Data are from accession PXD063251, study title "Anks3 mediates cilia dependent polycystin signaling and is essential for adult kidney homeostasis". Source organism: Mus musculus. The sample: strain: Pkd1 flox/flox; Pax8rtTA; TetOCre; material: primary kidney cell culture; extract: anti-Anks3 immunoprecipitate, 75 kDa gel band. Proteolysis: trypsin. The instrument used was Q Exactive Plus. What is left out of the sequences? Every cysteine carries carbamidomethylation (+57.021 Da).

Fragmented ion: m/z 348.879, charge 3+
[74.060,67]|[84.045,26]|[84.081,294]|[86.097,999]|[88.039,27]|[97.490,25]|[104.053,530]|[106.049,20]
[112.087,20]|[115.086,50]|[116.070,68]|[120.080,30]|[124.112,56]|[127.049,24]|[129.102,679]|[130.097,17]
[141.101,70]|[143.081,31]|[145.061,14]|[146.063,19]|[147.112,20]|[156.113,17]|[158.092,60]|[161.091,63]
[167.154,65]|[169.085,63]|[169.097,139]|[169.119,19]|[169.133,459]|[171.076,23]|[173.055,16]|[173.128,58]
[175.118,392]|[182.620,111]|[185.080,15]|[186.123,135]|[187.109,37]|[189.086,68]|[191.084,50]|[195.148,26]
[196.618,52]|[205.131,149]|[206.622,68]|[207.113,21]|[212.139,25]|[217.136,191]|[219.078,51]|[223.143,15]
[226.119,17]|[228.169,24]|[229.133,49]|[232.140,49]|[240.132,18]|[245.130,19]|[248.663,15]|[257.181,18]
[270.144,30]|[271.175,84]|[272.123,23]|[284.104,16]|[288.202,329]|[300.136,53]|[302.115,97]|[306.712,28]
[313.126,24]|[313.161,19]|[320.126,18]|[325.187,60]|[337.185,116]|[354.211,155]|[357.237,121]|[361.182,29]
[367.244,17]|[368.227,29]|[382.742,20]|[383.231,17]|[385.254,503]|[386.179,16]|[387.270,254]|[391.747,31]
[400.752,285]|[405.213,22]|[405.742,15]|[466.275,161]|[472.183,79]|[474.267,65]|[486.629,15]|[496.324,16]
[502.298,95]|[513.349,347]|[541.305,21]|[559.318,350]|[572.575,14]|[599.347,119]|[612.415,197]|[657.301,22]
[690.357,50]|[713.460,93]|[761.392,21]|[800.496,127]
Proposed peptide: LMSTVKPLR (almost certain)
Modifications: none
Explained intensity: 54%
Cleavages seen: 8 of 8
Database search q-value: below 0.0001
Protein: Zinc finger CCCH domain-containing protein 14 (Zc3h14, Q8BJ05)
Location: 155-163
Precursor neutral mass: 1043.615 Da
Fragment ions:
* 175.118 = y1
* 288.202 = y2
* 385.254 = y3
* 513.349 = y4
* 257.181 = y4++
* 612.415 = y5
* 306.712 = y5++
* 713.460 = y6
* 357.237 = y6++
* 800.496 = y7
* 400.752 = y7++
* 466.275 = y8++
* 245.130 = b2
* 158.092 = y1-NH3
* 271.175 = y2-NH3
* 367.244 = y3-H2O
* 368.227 = y3-NH3
* 496.324 = y4-NH3
* 248.663 = y4-NH3++
* 391.747 = y7-H2O++
* 217.136 = a2
* 161.091 = int ST-CO
* 171.076 = int ST-H2O
* 189.086 = int ST
* 191.084 = int MS-CO
* 219.078 = int MS
* 228.169 = int VK
* 302.115 = int MST-H2O
* 320.126 = int MST
* 74.060 = imm(T)
* 84.081 = imm(K-NH3)
* 86.097 = imm(L/I)
* 104.053 = imm(M)
* 112.087 = imm(R-NH3)
Probably co-isolated: GKPAMGDVLR [z=3] - b2 186.123, b4 354.211, y3 387.270, y4 502.298, y5 559.318, b7 657.301, y6 690.357, y7 761.392